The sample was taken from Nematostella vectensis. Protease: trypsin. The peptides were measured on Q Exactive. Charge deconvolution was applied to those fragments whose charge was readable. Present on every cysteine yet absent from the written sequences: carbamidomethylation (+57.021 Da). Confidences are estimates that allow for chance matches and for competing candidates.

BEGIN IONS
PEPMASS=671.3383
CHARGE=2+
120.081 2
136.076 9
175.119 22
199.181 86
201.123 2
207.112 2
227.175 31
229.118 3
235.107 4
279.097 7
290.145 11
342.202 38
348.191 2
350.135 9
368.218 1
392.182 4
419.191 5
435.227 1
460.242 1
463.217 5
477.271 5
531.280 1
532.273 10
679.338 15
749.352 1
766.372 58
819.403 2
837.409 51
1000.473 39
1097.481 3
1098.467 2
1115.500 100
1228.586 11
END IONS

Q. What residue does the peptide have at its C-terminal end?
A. R, that is, arginine.

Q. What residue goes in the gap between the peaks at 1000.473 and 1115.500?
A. Measured gap 115.027 versus residue mass 115.027: a match to aspartate (D).

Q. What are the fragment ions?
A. y1+ (175.12); y2+ (290.15); y3+ (419.19); y4+ (532.27); y5+ (679.34); y6+ (766.37); y7+ (837.41); y8+ (1000.47); y9+ (1115.50); y10+ (1228.59); b2+ (227.18); b3+ (342.20); y6-NH3+ (749.35); y7-H2O+ (819.40); y9-H2O+ (1097.48); y9-NH3+ (1098.47); a2+ (199.18); int(LD-CO) (201.12); int(YA-CO) (207.11); int(LD) (229.12); int(YA) (235.11); int(DY) (279.10); int(SFL) (348.19); int(DYA) (350.14); int(LDY) (392.18); int(LDYA) (463.22); F immonium (120.08); Y immonium (136.08)

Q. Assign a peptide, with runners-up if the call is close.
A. LLDYASFLEDR
Certainty: 99%
Alternatives: none